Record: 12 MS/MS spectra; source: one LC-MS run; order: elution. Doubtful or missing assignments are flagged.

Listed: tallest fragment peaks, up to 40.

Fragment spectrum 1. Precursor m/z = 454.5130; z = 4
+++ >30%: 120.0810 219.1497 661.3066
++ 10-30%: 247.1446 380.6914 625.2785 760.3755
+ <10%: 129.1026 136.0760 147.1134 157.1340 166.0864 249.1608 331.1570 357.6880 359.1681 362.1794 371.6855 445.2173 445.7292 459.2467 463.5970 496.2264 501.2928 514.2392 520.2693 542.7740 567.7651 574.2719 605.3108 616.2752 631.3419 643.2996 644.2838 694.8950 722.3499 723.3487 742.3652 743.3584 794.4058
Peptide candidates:
  EAIIGKETGKVLEKGDK, 60%
Labelled peaks: y1-H2O at 129.1026, y1 at 147.1134, y13³⁺ at 463.5970, y14³⁺ at 501.2928, y13²⁺ at 694.8950

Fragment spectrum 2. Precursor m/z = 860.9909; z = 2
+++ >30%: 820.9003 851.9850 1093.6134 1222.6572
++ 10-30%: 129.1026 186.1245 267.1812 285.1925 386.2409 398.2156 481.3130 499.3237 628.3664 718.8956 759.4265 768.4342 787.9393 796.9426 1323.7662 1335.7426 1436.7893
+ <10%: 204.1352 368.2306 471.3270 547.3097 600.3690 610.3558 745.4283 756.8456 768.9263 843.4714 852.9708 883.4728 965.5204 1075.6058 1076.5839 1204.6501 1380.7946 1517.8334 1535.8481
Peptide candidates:
  GKVTIEPLSRLEGHGK, 99%
Labelled peaks: y1-H2O at 129.1026, b2 at 186.1245, y2 at 204.1352, b3-H2O at 267.1812, b3 at 285.1925, b4-H2O at 368.2306, b4 at 386.2409, y4 at 398.2156, a5 at 471.3270, b5-H2O at 481.3130, b5 at 499.3237, y10²⁺ at 547.3097, a6 at 600.3690, b6-H2O at 610.3558, b6 at 628.3664, y13²⁺ at 718.8956, b14²⁺ at 759.4265, y14²⁺ at 768.4342, b15²⁺ at 787.9393, precursor-H2O²⁺ at 851.9850, y8 at 883.4728, y10-H2O at 1075.6058, y10-NH3 at 1076.5839, y10 at 1093.6134, y11-H2O at 1204.6501, y11 at 1222.6572, b12 at 1323.7662, y12 at 1335.7426, b13 at 1380.7946, y13 at 1436.7893, b14 at 1517.8334, y14 at 1535.8481

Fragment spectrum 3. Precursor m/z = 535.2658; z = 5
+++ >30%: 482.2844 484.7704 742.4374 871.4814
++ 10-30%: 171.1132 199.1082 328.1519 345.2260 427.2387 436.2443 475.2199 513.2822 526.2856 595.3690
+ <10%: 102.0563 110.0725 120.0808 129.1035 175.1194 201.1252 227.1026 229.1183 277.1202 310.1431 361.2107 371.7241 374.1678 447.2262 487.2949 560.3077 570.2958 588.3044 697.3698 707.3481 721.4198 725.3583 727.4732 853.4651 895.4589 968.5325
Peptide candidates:
  FHMHDKYNKFEIM[+15.9949]DVPHLQAR, 50%
  FHM[+15.9949]HDKYNKFEIMDVPHLQAR, 5%
Labelled peaks, taking the likeliest candidate: immonium E at 102.0563, immonium H at 110.0725, immonium F at 120.0808, y1 at 175.1194, b4²⁺ at 277.1202, y6²⁺ at 361.2107, y4 at 487.2949, y17³⁺ at 707.3481, y6 at 721.4198
Likely co-fragmented peptide: TPEFIHGLR (2+), giving b2 at 199.1082, b3 at 328.1519, y3 at 345.2260, b4 at 475.2199, y4 at 482.2844, b5 at 588.3044, y5 at 595.3690, b6 at 725.3583, y6 at 742.4374, y7 at 871.4814, y8 at 968.5325

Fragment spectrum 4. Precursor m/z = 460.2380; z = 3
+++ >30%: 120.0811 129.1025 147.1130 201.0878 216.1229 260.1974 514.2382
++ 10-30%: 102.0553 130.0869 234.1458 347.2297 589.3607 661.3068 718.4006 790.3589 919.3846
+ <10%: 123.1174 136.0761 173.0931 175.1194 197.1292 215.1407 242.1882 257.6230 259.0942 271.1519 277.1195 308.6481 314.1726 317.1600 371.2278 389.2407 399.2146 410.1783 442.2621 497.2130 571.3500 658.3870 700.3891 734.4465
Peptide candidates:
  NRQDFEEIISK, 99%
Labelled peaks: immonium E at 102.0553, immonium F at 120.0811, y1-H2O at 129.1025, y1-NH3 at 130.0869, y1 at 147.1130, y2 at 234.1458, b4²⁺ at 257.6230, int(EE) at 259.0942, b2 at 271.1519, int(FE) at 277.1195, y3 at 347.2297, b3 at 399.2146, b4-NH3 at 497.2130, b4 at 514.2382, y5-H2O at 571.3500, y5 at 589.3607, b5 at 661.3068, y6-H2O at 700.3891, y6 at 718.4006, b7 at 919.3846

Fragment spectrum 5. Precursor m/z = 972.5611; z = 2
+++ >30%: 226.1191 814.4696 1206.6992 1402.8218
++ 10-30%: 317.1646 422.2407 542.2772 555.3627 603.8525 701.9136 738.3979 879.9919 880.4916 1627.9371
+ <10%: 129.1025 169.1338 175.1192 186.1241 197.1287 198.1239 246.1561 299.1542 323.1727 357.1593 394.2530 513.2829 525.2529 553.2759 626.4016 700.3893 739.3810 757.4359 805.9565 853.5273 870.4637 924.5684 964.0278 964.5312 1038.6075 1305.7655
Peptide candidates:
  GKMPQPVPANANLAPLVAR, 90%
Labelled peaks: int(PV-CO) at 169.1338, y1 at 175.1192, b2 at 186.1241, int(PV) at 197.1287, int(PQ-CO) at 198.1239, int(PQ) at 226.1191, y2 at 246.1561, b3-H2O at 299.1542, b3 at 317.1646, int(PQP) at 323.1727, int(MPQ) at 357.1593, int(PQPV) at 422.2407, b5-NH3 at 525.2529, b5 at 542.2772, y5 at 555.3627, y12²⁺ at 603.8525, y6 at 626.4016, y14²⁺ at 701.9136, b7 at 738.3979, y15-NH3²⁺ at 757.4359, y16-NH3²⁺ at 805.9565, y16²⁺ at 814.4696, y8 at 853.5273, y17²⁺ at 879.9919, y17²⁺+i at 880.4916, y9 at 924.5684, precursor-NH3²⁺ at 964.0278, precursor-NH3²⁺+i at 964.5312, y10 at 1038.6075, y12 at 1206.6992, y13 at 1305.7655, y14 at 1402.8218, y16 at 1627.9371

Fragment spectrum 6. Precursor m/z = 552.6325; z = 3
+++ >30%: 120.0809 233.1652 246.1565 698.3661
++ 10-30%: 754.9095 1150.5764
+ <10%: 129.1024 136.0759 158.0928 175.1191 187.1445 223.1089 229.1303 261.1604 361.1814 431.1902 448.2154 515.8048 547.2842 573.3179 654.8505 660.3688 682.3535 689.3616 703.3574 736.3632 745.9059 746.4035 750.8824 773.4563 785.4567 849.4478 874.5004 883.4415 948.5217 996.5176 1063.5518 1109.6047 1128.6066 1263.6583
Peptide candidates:
  FLSYDRTLLVSDAR, 99%
Labelled peaks: immonium F at 120.0809, immonium Y at 136.0759, y1-NH3 at 158.0928, y1 at 175.1191, y2-NH3 at 229.1303, a2 at 233.1652, y2 at 246.1565, b2 at 261.1604, y3 at 361.1814, y4-NH3 at 431.1902, y4 at 448.2154, y9²⁺ at 515.8048, y5 at 547.2842, y10²⁺ at 573.3179, y11²⁺ at 654.8505, y6 at 660.3688, y12-H2O²⁺ at 689.3616, y12²⁺ at 698.3661, y13-H2O²⁺ at 745.9059, y13-H2O²⁺+i at 746.4035, y13²⁺ at 754.9095, y7 at 773.4563, y8 at 874.5004, b8 at 996.5176, b9 at 1109.6047, y10-NH3 at 1128.6066

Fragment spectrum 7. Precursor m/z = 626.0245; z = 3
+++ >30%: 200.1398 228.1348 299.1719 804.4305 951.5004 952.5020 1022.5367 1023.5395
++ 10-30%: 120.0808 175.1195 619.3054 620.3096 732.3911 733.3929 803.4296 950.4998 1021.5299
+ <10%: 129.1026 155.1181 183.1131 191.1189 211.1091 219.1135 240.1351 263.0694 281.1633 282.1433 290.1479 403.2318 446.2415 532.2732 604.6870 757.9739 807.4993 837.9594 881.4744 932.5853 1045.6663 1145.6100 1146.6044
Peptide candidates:
  M[+15.9949]DVENLIITTLKDKVK, 90%
Labelled peaks: y1-H2O at 129.1026, b2 at 263.0694, precursor-CH4SO³⁺ at 604.6870, y13²⁺ at 757.9739, y14²⁺ at 807.4993, y8 at 932.5853, y9 at 1045.6663
Likely co-fragmented peptide: NLAFALSELDR (2+), giving y1 at 175.1195, b2 at 228.1348, y2 at 290.1479, b3 at 299.1719, y3 at 403.2318, b4 at 446.2415, y4 at 532.2732, y5 at 619.3054, y6 at 732.3911, y7 at 803.4296, y8 at 950.4998, y9 at 1021.5299

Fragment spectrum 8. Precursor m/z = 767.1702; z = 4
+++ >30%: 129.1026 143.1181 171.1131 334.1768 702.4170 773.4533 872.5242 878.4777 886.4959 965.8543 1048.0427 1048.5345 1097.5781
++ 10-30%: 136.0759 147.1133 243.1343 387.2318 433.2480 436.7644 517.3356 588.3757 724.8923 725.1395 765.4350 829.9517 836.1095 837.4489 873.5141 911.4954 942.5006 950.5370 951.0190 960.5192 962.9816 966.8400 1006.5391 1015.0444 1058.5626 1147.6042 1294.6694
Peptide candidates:
  AVYVKFEISQELEEKTAEVVANAEKIK, 99%
Labelled peaks: y1-H2O at 129.1026, immonium Y at 136.0759, a2 at 143.1181, y1 at 147.1133, b2 at 171.1131, int(EI) at 243.1343, b3 at 334.1768, y7²⁺ at 387.2318, b4 at 433.2480, y8²⁺ at 436.7644, y4 at 517.3356, y5 at 588.3757, y6 at 702.4170, y14²⁺ at 765.4350, y7 at 773.4533, y15²⁺ at 829.9517, b7 at 837.4489, y8 at 872.5242, y23³⁺ at 878.4777, y16²⁺ at 886.4959, y24³⁺ at 911.4954, y17-NH3²⁺ at 942.5006, b8 at 950.5370, y17²⁺ at 951.0190, y25³⁺ at 965.8543, y18-NH3²⁺ at 1006.5391, y18²⁺ at 1015.0444, b18²⁺ at 1048.0427, y19²⁺ at 1058.5626, b19²⁺ at 1097.5781, b10-H2O at 1147.6042, b11 at 1294.6694

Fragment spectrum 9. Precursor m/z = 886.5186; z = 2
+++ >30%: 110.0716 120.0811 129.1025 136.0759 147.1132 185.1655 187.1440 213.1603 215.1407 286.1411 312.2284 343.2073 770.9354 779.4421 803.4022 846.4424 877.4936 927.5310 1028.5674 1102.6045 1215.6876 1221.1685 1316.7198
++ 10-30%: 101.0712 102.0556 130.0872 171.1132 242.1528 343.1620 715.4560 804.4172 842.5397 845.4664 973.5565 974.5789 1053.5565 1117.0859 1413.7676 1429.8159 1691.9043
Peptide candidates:
  TIQLTLEKLEEDLVK, 90%
Labelled peaks: immonium Q at 101.0712, immonium E at 102.0556, y1-H2O at 129.1025, y1-NH3 at 130.0872, y1 at 147.1132, a2 at 187.1440, b2 at 215.1407, y13-NH3²⁺ at 770.9354, y13²⁺ at 779.4421, y7 at 845.4664, precursor-H2O²⁺ at 877.4936, y8 at 973.5565, y9 at 1102.6045, y10 at 1215.6876, y11 at 1316.7198, b12 at 1413.7676, y12 at 1429.8159

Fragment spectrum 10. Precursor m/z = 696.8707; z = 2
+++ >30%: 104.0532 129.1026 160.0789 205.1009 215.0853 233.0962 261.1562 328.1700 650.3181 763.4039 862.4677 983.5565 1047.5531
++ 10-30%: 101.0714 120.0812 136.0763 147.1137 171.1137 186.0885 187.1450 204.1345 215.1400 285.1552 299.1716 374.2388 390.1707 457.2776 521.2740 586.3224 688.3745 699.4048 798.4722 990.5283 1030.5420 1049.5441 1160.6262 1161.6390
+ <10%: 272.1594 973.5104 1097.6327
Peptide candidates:
  MTIGQVLEM[+15.9949]IGGK, 99%
Labelled peaks: immonium Q at 101.0714, immonium M at 104.0532, y1-H2O at 129.1026, y1 at 147.1137, int(IG) at 171.1137, int(GQ) at 186.0885, int(TI-CO) at 187.1450, y2 at 204.1345, a2 at 205.1009, b2-H2O at 215.0853, int(TI) at 215.1400, b2 at 233.0962, y3 at 261.1562, int(TIG) at 272.1594, int(GQV) at 285.1552, int(IGQ) at 299.1716, b3-H2O at 328.1700, y4 at 374.2388, int(LEM[+15.9949]) at 390.1707, y5-CH4SO at 457.2776, y5 at 521.2740, y6-CH4SO at 586.3224, y6 at 650.3181, y7-CH4SO at 699.4048, y7 at 763.4039, y8-CH4SO at 798.4722, y8 at 862.4677, y9-NH3 at 973.5104, y10-CH4SO at 983.5565, y9 at 990.5283, y10 at 1047.5531, y11 at 1160.6262, y11+i at 1161.6390

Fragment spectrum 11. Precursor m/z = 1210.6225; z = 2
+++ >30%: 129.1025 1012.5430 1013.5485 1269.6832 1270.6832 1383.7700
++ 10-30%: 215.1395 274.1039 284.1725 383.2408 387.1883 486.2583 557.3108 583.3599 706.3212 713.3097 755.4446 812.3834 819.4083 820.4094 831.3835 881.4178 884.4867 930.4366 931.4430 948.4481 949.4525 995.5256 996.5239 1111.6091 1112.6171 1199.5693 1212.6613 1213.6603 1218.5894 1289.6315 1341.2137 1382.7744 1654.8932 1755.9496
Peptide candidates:
  VGTGNLIDVLDYYHNLGWVSGK, 60%
Labelled peaks: a2 at 129.1025, y16-NH3²⁺ at 931.4430, y17²⁺ at 996.5239
Likely co-fragmented peptide: EIKWDFEPTAAAGDEVITGDVIGTVQETASIVHK (3+), giving y2 at 284.1725, y3 at 383.2408, b4 at 557.3108, y5 at 583.3599, y7 at 755.4446, b6 at 819.4083, y8 at 884.4867, b7 at 948.4481, y9 at 1012.5430, y10 at 1111.6091, y11 at 1212.6613, y12 at 1269.6832

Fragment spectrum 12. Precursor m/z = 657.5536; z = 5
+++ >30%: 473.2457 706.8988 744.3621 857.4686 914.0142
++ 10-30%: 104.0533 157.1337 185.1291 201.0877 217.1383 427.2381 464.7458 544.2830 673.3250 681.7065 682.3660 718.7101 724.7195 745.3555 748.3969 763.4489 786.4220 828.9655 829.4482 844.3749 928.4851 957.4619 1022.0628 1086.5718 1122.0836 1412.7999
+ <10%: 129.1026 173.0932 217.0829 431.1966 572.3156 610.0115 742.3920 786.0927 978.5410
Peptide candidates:
  MLEVEAALALAESELGMIPKEAAEEINRKK, 90%
Labelled peaks: immonium M at 104.0533, y1-H2O at 129.1026, int(AL-CO) at 157.1337, int(EA-CO) at 173.0932, int(AL) at 185.1291, int(EA) at 201.0877, int(ES) at 217.0829, a2 at 217.1383, int(ELGM) at 431.1966, b4 at 473.2457, b6 at 673.3250, y18³⁺ at 681.7065, y12²⁺ at 706.8988, y19³⁺ at 724.7195, b7 at 744.3621, y20³⁺ at 748.3969, y13²⁺ at 763.4489, y21³⁺ at 786.0927, y21³⁺+i at 786.4220, y14²⁺ at 828.9655, y15²⁺ at 857.4686, y16²⁺ at 914.0142, b9 at 928.4851, y17²⁺ at 978.5410, y18²⁺ at 1022.0628, y19²⁺ at 1086.5718, y20²⁺ at 1122.0836, y12 at 1412.7999

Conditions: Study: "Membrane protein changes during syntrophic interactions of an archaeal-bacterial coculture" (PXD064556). The study covers Nitratidesulfovibrio vulgaris str. Hildenborough and Methanococcus maripaludis S2. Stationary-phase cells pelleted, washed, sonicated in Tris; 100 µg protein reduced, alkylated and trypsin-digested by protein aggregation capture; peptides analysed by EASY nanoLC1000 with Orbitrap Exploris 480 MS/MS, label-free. Experimental condition: treatment: monoculture; material: whole cells; medium: CCMA medium, anaerobic, 37 °C; time: stationary phase. Digestion of the proteins employed trypsin. Run on Orbitrap Exploris 480, fragmented with HCD.